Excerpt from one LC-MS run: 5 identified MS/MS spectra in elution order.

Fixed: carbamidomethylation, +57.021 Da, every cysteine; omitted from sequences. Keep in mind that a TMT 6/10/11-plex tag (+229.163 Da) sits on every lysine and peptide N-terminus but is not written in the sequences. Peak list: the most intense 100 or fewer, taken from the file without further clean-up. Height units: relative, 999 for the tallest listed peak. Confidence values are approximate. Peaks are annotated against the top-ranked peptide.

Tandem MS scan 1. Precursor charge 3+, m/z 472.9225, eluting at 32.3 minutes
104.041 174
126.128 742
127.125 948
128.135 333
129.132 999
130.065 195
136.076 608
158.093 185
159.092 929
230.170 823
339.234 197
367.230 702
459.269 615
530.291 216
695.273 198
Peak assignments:
m/z 126.128: tag reporter
m/z 127.125: tag reporter
m/z 128.135: tag reporter
m/z 129.132: tag reporter
m/z 136.076: Y immonium
m/z 158.093: y1-NH3
m/z 159.092: W immonium
m/z 230.170: whole tag
m/z 339.234: a1
m/z 367.230: b1
m/z 459.269: y5
m/z 530.291: b2
Peptide call: HYWEIGVAGR [90%]
Error: -3.9 ppm
Share of listed intensity explained: 93%
Backbone bonds with an ion: 3 of 9

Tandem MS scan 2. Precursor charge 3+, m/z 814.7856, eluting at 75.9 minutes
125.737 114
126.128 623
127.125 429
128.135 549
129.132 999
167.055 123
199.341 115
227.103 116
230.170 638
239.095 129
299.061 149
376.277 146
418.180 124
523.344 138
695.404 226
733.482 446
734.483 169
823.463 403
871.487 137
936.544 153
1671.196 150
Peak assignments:
m/z 126.128: tag reporter
m/z 127.125: tag reporter
m/z 128.135: tag reporter
m/z 129.132: tag reporter
m/z 227.103: internal-PE
m/z 230.170: whole tag
m/z 376.277: y1
m/z 523.344: y2
m/z 695.404: b4
m/z 733.482: y4
m/z 734.483: y4 13C
m/z 823.463: b5
m/z 936.544: b6
Peptide call: HTQVQILPEM[+15.9949]GETPLFK [90%]
Error: -1.8 ppm
Share of listed intensity explained: 83%
Backbone bonds with an ion: 6 of 16

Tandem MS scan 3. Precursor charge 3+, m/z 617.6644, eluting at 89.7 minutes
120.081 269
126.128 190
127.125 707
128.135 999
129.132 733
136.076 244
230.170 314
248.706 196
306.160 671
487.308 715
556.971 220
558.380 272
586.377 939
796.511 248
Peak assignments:
m/z 126.128: tag reporter
m/z 127.125: tag reporter
m/z 128.135: tag reporter
m/z 129.132: tag reporter
m/z 136.076: Y immonium
m/z 230.170: whole tag
m/z 306.160: y2
m/z 487.308: b3
m/z 558.380: a4
m/z 586.377: b4
m/z 796.511: b6
Peptide call: GISVPIVYDIGSDMR [90%]
Error: -5.2 ppm
Share of listed intensity explained: 90%
Backbone bonds with an ion: 4 of 14

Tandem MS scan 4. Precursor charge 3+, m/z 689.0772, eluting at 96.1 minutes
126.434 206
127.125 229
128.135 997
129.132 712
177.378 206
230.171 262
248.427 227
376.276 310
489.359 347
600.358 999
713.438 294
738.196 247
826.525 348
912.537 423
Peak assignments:
m/z 127.125: tag reporter
m/z 128.135: tag reporter
m/z 129.132: tag reporter
m/z 230.171: whole tag
m/z 376.276: y1
m/z 489.359: y2
m/z 600.358: b3
m/z 713.438: b4
m/z 826.525: b5
m/z 912.537: y6
Peptide call: LEQILVLDPPNDLK [90%]
Error: -6.7 ppm
Share of listed intensity explained: 85%
Backbone bonds with an ion: 6 of 13

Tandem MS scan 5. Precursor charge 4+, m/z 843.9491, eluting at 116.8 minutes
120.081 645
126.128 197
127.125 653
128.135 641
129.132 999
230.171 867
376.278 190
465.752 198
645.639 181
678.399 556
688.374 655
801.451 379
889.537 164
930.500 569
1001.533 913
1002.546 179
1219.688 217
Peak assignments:
m/z 120.081: F immonium
m/z 126.128: tag reporter
m/z 127.125: tag reporter
m/z 128.135: tag reporter
m/z 129.132: tag reporter
m/z 230.171: whole tag
m/z 376.278: y1
m/z 678.399: y4
m/z 688.374: b4
m/z 801.451: b5
m/z 930.500: b6
m/z 1001.533: b7
m/z 1219.688: y9
Peptide call: TVEEIEAFMAEETSKPFSPISSQK [90%]
Error: -3.1 ppm
Share of listed intensity explained: 91%
Backbone bonds with an ion: 7 of 23

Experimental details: Species: Danio rerio. Sample conditions: material: testis; time: 21 days exposure. Peptides were produced with trypsin as the protease. The instrument in this experiment was Q Exactive.